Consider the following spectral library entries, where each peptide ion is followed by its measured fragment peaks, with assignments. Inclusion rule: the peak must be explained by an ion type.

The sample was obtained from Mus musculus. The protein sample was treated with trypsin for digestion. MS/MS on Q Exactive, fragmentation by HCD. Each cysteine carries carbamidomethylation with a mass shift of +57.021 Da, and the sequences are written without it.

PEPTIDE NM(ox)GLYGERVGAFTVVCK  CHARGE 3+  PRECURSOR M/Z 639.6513
133.043 36 imm C(cam)
136.076 142 imm Y
147.113 115 y1
198.088 139 b2-CH4SO
205.065 23 int(M(ox)G)
245.059 96 b2-NH3
255.109 57 b3-CH4SO
260.107 45 int(VC)
262.086 404 b2
289.133 91 y2-H2O
290.118 43 y2-NH3
302.081 97 b3-NH3
307.144 502 y2
318.149 42 int(M(ox)GL)
319.108 198 b3
404.196 91 a4
406.212 183 y3
415.163 29 b4-NH3
432.191 61 b4
505.281 82 y4
568.818 53 y10++
606.330 93 y5
633.340 52 y11++
652.847 29 y12-H2O++
661.849 527 y12++
734.369 28 y13-H2O++
743.381 821 y13++
753.399 60 y6
799.923 260 y14++
819.427 27 y15-H2O++
824.429 23 y7
828.434 999 y15++
881.450 82 y8
Reliability: 99%

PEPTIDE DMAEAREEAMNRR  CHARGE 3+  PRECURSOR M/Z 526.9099
112.087 34 imm R-NH3
175.119 319 y1
219.080 481 a2
247.075 209 b2
318.114 29 b3
324.175 499 y5++
388.697 195 y6++
488.568 999 y12+++
520.906 153 p-H2O+++
521.240 258 p-NH3+++
558.274 225 y9-NH3++
566.787 103 y9++
622.797 302 y10-NH3++
631.307 135 y10++
658.313 664 y11-NH3++
666.828 381 y11++
702.811 44 b12++
932.375 119 b8
Reliability: 99%

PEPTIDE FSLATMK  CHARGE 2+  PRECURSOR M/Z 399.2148
74.061 37 imm T
84.082 44 imm K-NH3
86.097 279 imm L/I
104.053 12 imm M
120.081 999 imm F
129.103 61 y1-H2O
130.087 20 y1-NH3
147.113 92 y1
173.129 16 int(SL-CO)
201.124 44 int(SL)
207.113 213 a2
235.109 86 b2
278.154 67 y2
286.178 12 int(LAT)
379.202 76 y3
450.236 75 y4
563.323 106 y5
650.358 41 y6
Reliability: 99%

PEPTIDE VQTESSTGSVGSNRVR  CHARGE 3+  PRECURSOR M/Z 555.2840
175.119 31 y1
200.140 15 a2
203.103 11 int(TE-CO)
211.108 106 b2-NH3
228.135 172 b2
231.098 11 int(TE)
329.182 14 b3
466.255 35 y9++
516.781 18 y10++
549.279 33 p-H2O+++
560.298 82 y11++
603.814 250 y12++
659.329 13 y13-H2O++
659.832 13 y13-NH3++
668.338 170 y13++
671.352 19 y6-NH3
709.854 66 y14-H2O++
718.860 999 y14++
773.881 12 y15-H2O++
774.377 128 y15-NH3++
782.892 56 y15++
914.477 13 y9-NH3
Reliability: 99%

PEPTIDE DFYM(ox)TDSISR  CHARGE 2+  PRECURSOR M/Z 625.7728
120.081 252 imm F
136.076 985 imm Y
175.120 297 y1
235.108 808 a2
262.152 164 y2
263.104 382 b2
375.236 46 y3
426.169 201 b3
462.269 291 y4
462.725 59 y8-CH4SO++
485.720 132 y8-H2O++
494.724 233 y8++
559.281 58 y5-H2O
577.297 241 y5
660.330 61 y6-H2O
678.344 999 y6
761.386 338 y7-CH4SO
807.371 56 y7-H2O
825.380 459 y7
924.440 235 y8-CH4SO
988.442 244 y8
Reliability: 99%

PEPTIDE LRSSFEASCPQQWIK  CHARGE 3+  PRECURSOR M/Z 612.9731
129.103 219 y1-H2O
130.086 211 y1-NH3
133.043 233 imm C(cam)
147.113 251 y1
159.092 71 imm W
260.197 75 y2
354.177 100 int(PQQ)
360.688 50 b6++
396.207 66 b7++
400.227 347 y6++
439.726 70 b8++
446.276 84 y3
480.241 52 y7++
540.258 120 int(PQQW)
557.307 63 y4-NH3
574.338 105 y4
591.328 134 b5
653.341 80 int(PQQWI)
720.368 416 b6
782.423 30 y6-NH3
791.407 318 b7
799.447 999 y6
850.440 54 a8
860.427 284 b8-H2O
878.437 181 b8
959.479 167 y7
1010.475 81 a9
1038.465 133 b9
1046.515 87 y8
Reliability: 99%